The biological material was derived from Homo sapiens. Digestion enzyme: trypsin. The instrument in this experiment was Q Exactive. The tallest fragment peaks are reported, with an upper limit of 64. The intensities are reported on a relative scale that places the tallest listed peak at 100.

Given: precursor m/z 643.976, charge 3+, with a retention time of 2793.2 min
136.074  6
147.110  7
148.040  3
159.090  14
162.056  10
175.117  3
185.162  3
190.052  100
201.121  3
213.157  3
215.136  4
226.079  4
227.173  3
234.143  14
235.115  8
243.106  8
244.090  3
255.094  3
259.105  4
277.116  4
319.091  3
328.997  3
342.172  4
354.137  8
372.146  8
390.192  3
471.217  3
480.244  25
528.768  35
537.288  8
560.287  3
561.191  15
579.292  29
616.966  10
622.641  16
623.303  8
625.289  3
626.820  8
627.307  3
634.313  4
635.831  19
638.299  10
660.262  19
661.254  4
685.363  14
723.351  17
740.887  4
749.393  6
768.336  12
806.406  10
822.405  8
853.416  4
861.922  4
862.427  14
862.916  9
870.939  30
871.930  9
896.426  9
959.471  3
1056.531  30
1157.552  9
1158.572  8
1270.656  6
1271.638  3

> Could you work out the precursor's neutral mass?
1928.906 Da, the result of (m/z minus 1.00728) times 3.

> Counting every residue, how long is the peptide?
The peptide is 15 residues long.

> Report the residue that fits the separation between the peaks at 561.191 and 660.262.
Peak-to-peak difference 99.071; matches valine (V), residue mass 99.068.

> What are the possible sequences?
[Acetyl]-M[Oxidation]ENQVLTPHVYWAQR [99%]

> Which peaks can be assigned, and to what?
immonium Y 136.07
immonium W 159.09
a1 162.06
y1 175.12
internal-VL-CO 185.16
b1 190.05
internal-VL 213.16
internal-LT 215.14
internal-EN-H2O 226.08
internal-PH 235.12
internal-NQ 243.11
internal-EN 244.09
b2-CH4SO 255.09
b2 319.09
internal-NQV 342.17
internal-ENQ-H2O 354.14
internal-ENQ 372.15
internal-ENQV 471.22
y7^2 480.24
y8^2 528.77
y4 560.29
b4 561.19
y9^2 579.29
parent-CH4SO^3 622.64
y10-H2O^2 626.82
y10-NH3^2 627.31
y10^2 635.83
parent-NH3^3 638.30
b5 660.26
y11^2 685.36
y5 723.35
y12-NH3^2 740.89
y12^2 749.39
y13^2 806.41
y6 822.41
y14-H2O^2 861.92
y14-NH3^2 862.43
y14^2 870.94
y7 959.47
y8 1056.53
y9 1157.55
y10 1270.66

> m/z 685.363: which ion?
The ion observed at m/z 685.363 is y11^2. It represents the last 11 residues (VLTPHVYWAQR), charge 2+.

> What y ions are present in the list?
y1, y4, y5, y6, y7, y8, y9, y10, y11, y12, y13 and y14.

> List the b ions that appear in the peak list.
b1, b2, b4 and b5.